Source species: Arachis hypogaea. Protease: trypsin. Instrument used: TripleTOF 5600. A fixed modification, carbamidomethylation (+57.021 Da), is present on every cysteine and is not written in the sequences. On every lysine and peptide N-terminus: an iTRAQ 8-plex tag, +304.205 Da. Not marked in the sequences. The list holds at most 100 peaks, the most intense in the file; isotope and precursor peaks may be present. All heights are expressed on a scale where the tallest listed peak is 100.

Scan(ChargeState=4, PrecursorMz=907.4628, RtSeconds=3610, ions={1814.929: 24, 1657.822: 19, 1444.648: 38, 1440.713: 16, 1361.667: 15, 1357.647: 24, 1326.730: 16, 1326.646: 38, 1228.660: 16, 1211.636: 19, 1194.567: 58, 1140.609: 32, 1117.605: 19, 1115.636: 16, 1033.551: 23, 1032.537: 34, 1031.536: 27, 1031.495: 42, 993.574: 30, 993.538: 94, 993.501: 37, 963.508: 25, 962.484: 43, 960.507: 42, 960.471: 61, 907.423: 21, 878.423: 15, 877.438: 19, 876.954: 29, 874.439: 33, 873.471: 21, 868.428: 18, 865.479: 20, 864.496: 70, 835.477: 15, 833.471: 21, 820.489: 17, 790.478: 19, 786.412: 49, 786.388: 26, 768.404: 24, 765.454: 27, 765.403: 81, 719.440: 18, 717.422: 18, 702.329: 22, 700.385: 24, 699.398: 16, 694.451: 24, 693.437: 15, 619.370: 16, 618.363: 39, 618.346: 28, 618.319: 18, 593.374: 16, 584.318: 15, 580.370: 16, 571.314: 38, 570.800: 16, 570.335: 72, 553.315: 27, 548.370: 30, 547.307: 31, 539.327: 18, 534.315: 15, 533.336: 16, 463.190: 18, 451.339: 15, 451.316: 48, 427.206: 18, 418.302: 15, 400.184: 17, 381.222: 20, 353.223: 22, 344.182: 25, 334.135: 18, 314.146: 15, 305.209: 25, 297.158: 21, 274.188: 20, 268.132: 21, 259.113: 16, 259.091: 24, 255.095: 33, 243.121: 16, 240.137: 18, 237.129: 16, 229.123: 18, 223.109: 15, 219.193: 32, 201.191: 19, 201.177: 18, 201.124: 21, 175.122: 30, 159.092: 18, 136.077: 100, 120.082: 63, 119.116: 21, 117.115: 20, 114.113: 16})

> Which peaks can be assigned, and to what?
reporter ion (114.113), reporter ion (117.115), reporter ion (119.116), immonium Y (136.077), y1 (175.122), y2 (274.188), internal NQA (314.146), b2 (547.307), y5-NH3 (553.315), y5 (570.335), b3 (618.346), y7-H2O (768.404), y7 (786.412), b5 (864.496), y9 (960.471), b6 (993.538), y10 (1031.495), b7 (1140.609), y11 (1194.567), b8 (1211.636), b9 (1326.646), y12 (1357.647), y13 (1444.648)

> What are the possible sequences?
NQAFVEFADLNQAISMVSYYASSSEPAQVR (prob. 0.99)

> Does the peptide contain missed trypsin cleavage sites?
The peptide contains none.

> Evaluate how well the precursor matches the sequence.
The deviation from the calculated m/z of 907.4489 is +15.3 ppm.

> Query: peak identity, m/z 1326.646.
Assignment for m/z 1326.646: b9, i.e. the first 9 residues (NQAFVEFAD), charge 1+.

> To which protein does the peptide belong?
RRM domain-containing protein (Ahy_A10g047665, A0A445B374), residues 55 to 84 (other genes whose proteins hold it: 1).